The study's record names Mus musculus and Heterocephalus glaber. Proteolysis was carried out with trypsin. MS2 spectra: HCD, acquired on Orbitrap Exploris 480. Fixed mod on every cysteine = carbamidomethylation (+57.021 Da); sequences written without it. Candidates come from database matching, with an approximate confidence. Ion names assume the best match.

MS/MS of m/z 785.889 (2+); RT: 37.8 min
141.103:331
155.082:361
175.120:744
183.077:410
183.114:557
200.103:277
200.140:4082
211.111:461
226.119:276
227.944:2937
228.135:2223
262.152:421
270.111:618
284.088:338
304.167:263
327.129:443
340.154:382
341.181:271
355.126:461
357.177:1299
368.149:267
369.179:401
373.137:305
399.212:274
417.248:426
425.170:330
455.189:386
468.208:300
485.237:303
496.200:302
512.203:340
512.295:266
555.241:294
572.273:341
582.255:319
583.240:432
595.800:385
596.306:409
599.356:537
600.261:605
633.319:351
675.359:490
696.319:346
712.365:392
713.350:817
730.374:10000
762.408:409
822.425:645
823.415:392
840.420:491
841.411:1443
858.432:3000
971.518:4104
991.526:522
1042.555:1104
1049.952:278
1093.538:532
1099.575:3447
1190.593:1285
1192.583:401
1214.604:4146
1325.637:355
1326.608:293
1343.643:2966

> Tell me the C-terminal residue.
Arginine (R).

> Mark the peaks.
175.120: y1; 200.140: a2; 211.111: b2-NH3; 226.119: QP internal; 228.135: b2; 304.167: y2; 340.154: b3-NH3; 357.177: b3; 373.137: EN[Deamidated]GA internal; 417.248: y3; 512.203: b5-NH3; 572.273: a6; 582.255: b6-H2O; 583.240: b6-NH3; 600.261: b6; 633.319: y5; 696.319: b7-NH3; 712.365: y6-H2O; 713.350: b7; 730.374: y6; 840.420: y7-H2O; 841.411: b8; 858.432: y7; 971.518: y8; 1042.555: y9; 1099.575: y10; 1214.604: y11; 1325.637: y12-H2O; 1326.608: y12-NH3; 1343.643: y12

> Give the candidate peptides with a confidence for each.
NLEN[Deamidated]GALQPSELER
Estimated confidence: 99%

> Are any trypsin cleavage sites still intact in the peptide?
No missed sites.

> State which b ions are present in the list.
b2, b3, b6, b7 and b8.

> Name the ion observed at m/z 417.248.
Assignment for m/z 417.248: y3, i.e. the last 3 residues (LER), charge 1+.

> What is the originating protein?
Serine/threonine-protein kinase 24 (Stk24, A0AAX6RE54, Heterocephalus glaber), residues 345 to 358; it is shared, with other genes numbering 1.